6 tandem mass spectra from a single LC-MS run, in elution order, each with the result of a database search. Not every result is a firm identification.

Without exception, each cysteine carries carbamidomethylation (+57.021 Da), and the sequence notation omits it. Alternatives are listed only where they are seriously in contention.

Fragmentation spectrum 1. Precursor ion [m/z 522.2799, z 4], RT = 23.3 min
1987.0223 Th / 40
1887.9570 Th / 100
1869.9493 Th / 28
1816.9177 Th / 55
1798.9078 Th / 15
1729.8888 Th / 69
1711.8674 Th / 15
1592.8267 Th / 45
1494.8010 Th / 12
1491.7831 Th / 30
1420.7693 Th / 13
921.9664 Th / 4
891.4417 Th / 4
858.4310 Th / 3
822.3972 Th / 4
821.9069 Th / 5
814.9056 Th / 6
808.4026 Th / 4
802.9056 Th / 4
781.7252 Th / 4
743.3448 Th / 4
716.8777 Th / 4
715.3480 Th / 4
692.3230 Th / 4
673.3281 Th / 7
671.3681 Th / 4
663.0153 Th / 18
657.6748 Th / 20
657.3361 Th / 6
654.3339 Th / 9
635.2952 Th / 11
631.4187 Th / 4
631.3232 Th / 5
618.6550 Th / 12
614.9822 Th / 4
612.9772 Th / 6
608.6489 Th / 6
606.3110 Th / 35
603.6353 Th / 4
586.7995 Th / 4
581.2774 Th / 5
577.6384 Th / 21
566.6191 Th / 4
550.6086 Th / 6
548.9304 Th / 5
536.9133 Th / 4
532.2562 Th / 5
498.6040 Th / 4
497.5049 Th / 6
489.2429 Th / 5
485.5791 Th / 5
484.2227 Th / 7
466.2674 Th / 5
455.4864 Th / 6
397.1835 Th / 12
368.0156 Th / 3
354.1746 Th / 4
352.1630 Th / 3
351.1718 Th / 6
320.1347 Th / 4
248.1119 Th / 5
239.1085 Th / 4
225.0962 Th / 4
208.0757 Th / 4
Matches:
1. VVASHTAIFREEEEKNVK	0.90
Modified residues: none | Molecular formula: C91H148N26O30 | Share of listed intensity explained: 62% | Bond coverage: 7 of 17 | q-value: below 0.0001
Fragment ions:
* 225.10 = int(SH)
* 397.18 = int(ASHT)
* 606.31 = y15+++
* 654.33 = y10++
* 663.02 = y17+++
* 1491.78 = y12
* 1592.83 = y13
* 1711.87 = y14-H2O
* 1729.89 = y14
* 1798.91 = y15-H2O
* 1816.92 = y15
* 1869.95 = y16-H2O
* 1887.96 = y16
* 1987.02 = y17

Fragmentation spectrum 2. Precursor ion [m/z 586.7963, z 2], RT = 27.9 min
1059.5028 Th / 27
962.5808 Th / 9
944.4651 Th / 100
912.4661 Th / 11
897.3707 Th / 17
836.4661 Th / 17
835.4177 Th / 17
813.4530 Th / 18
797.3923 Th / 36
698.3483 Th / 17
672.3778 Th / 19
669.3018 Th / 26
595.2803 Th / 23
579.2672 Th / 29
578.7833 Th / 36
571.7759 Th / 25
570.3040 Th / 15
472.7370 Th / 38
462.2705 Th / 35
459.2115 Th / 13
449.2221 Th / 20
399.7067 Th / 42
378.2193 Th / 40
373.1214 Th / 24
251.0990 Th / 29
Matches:
1. IDFKTEYEK	0.99
Modified residues: none | Molecular formula: C54H81N11O18 | Share of listed intensity explained: 36% | Bond coverage: 5 of 8 | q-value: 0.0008
Fragment ions:
* 449.22 = b7++
* 472.74 = y7++
* 669.30 = y5
* 797.39 = y6
* 944.47 = y7
* 1059.50 = y8

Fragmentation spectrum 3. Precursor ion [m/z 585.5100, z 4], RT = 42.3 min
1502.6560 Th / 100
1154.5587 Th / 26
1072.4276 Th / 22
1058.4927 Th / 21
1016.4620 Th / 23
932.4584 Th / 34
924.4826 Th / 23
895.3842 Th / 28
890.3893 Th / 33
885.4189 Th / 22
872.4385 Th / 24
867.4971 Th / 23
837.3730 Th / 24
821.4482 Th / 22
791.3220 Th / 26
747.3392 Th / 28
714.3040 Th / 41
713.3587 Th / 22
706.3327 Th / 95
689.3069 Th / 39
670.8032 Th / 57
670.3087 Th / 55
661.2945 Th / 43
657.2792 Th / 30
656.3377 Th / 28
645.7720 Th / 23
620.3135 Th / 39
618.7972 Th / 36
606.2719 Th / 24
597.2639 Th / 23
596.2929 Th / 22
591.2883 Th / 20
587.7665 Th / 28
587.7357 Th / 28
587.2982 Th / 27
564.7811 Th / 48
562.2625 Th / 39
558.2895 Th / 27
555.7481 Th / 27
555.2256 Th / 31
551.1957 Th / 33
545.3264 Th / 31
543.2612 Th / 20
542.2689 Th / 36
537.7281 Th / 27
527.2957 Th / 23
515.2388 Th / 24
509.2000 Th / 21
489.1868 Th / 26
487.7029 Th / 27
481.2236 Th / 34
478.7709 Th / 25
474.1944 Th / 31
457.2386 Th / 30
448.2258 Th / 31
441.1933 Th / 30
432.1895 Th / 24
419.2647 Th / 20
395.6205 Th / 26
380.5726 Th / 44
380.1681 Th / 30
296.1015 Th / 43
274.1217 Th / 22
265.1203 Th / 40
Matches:
1. EGHANSREEISEYMSGNICR	0.90
Modified residues: only the fixed ones | Molecular formula: C93H147N31O36S2 | Share of listed intensity explained: 22% | Bond coverage: 4 of 19 | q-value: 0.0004
Fragment ions:
* 380.17 = int(GHAN)
* 432.19 = b8-H2O++
* 441.19 = b8++
* 562.26 = b10++
* 597.26 = b11-NH3++
* 661.29 = b12-H2O++
* 689.31 = y6-NH3
* 706.33 = y6
* 837.37 = y7
* 1502.66 = b13

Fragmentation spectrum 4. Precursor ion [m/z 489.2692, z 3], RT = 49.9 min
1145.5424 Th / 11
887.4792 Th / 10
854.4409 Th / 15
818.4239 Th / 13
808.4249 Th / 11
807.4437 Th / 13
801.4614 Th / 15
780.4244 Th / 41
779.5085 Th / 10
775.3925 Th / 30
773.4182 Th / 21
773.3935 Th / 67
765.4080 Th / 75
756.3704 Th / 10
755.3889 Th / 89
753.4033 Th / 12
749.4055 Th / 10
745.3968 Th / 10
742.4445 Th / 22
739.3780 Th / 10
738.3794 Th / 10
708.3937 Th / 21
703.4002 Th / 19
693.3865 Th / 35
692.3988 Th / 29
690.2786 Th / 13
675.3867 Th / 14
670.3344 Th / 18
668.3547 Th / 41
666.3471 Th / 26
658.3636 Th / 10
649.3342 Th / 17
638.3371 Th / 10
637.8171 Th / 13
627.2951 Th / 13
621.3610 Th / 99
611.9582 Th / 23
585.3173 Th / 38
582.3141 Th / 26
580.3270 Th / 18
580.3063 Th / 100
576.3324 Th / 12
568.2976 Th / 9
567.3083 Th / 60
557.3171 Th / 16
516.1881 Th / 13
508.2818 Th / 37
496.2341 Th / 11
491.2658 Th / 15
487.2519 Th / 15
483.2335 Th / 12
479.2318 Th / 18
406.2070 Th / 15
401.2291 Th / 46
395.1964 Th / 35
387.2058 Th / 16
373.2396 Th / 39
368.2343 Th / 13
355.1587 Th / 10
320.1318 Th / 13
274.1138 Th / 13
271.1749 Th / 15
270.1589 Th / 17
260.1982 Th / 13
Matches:
1. RMIPSTSIAAGFSK	0.90
Modified residues: none | Molecular formula: C64H108N18O19S | Share of listed intensity explained: 42% | Bond coverage: 5 of 13 | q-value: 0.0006
Fragment ions:
* 373.24 = a3
* 387.21 = b7++
* 401.23 = b3
* 491.27 = y5-H2O
* 557.32 = a5
* 567.31 = b5-H2O
* 568.30 = b5-NH3
* 580.31 = y6
* 585.32 = b5
* 668.35 = b6-H2O
* 675.39 = y7-H2O
* 693.39 = y7
* 745.40 = a7
* 755.39 = b7-H2O
* 756.37 = b7-NH3
* 773.39 = b7
* 780.42 = y8

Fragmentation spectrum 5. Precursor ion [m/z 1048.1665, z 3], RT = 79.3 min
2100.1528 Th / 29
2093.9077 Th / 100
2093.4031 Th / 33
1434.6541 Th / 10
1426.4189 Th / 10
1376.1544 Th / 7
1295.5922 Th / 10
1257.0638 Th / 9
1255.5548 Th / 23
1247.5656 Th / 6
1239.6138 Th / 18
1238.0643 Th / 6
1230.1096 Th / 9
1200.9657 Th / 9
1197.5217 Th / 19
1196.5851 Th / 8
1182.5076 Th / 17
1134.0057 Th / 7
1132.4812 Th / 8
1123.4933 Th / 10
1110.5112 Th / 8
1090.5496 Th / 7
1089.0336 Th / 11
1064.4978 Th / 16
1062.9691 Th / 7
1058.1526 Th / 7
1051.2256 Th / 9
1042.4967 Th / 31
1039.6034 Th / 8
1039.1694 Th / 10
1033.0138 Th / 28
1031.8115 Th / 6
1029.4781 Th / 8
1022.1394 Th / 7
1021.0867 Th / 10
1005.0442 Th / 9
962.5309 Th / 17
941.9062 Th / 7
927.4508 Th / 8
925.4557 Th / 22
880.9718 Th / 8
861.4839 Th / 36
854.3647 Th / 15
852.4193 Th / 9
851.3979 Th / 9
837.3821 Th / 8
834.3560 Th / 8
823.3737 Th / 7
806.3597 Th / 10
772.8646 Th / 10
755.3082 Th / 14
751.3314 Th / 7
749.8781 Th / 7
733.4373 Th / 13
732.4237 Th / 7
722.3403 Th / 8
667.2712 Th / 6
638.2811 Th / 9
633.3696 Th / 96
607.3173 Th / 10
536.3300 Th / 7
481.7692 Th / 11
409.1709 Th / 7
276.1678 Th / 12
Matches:
1. STYGQESVNNTIFGFNGNYSTEVPFLTR	0.90
Modified residues: none | Molecular formula: C140H204N36O47 | Share of listed intensity explained: 37% | Bond coverage: 7 of 27 | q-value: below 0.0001
Fragment ions:
* 276.17 = y2
* 409.17 = b4
* 481.77 = y8++
* 633.37 = y5
* 834.36 = b8-H2O
* 861.48 = y7
* 962.53 = y8
* 1042.50 = precursor-NH3+++
* 1089.03 = y19++
* 1230.11 = y22-H2O++
* 2093.91 = b19

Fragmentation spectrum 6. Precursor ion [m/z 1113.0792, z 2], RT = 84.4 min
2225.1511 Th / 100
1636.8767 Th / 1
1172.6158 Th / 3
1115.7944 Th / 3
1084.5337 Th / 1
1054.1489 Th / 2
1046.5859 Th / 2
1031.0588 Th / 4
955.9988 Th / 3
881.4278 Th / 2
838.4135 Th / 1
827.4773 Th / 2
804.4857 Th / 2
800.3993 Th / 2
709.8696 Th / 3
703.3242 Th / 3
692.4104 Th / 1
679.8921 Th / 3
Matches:
1. TTLSADNITFDELLFHIFK	0.60
2. other	0.40
Fragment ions:
* 703.32 = b7
* 804.49 = y6
* 1046.59 = y8
* 1636.88 = y13
* 2225.15 = precursor

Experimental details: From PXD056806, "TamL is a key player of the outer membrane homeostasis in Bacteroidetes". Source organism: Flavobacterium johnsoniae. Conditions of this sample: medium: CYE medium. Peptides were produced with trypsin as the protease. Recorded on timsTOF Pro.